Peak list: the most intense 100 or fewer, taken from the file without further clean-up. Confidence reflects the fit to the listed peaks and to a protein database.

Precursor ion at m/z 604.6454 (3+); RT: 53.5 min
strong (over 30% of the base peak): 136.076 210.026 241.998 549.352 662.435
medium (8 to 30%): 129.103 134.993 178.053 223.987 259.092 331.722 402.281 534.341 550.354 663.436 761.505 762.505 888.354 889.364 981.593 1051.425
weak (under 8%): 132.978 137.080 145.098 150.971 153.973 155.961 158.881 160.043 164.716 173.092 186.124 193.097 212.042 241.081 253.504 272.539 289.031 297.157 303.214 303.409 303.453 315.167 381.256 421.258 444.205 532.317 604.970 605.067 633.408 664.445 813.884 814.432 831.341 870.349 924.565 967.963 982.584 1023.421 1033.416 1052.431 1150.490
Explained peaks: y2 +RK = 303.21; y3 +V = 402.28; y4 +F = 549.35; y5 +L = 662.44; y5^2 = 331.72; y6 +V = 761.51; y6^2 = 381.26; y7 +Y = 924.57; y8 +G = 981.59; b2 +GK = 186.12; b3 +E = 315.17; b4 +E = 444.21; b7 +EEE = 831.34; b8 +G = 888.35; b9 +Y = 1051.43; b10 +V = 1150.49; y1-H2O = 129.10; b3-H2O = 297.16; b8-H2O = 870.35; b9-H2O = 1033.42; int. EE-H2O = 241.08; int. EE = 259.09; Y immonium = 136.08; Y immonium+i = 137.08; y4+i = 550.35; y5+i = 663.44; y5+2i = 664.45; y6+i = 762.51; b8+i = 889.36; b9+i = 1052.43
Best match: GKEEEEEGYVLFVRK
Confidence: firm
Modifications: none | Elemental formula: C81H126N20O27 | Calculated monoisotopic mass: 1810.9101 Da | Mass error: +2.3 ppm | Intensity explained: 57% | Backbone bonds with an ion: 10 of 14 | From protein: Exosome complex exonuclease RRP44 (Dvir\GJ23805, B4LXN5) | Residues: 850-864 | Species: Drosophila virilis | Neutral mass: 1810.914 Da | Order not shown by the fragments: G1-K2, R14-K15

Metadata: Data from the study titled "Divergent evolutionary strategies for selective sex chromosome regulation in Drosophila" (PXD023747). The sample was prepared from Drosophila virilis. Sample details: treatment: FLAG-only control pull-down; extract: anti-FLAG affinity purification, on-bead tryptic digest. Enzymatic digestion was performed using trypsin. MS/MS on Q Exactive HF, fragmentation by HCD.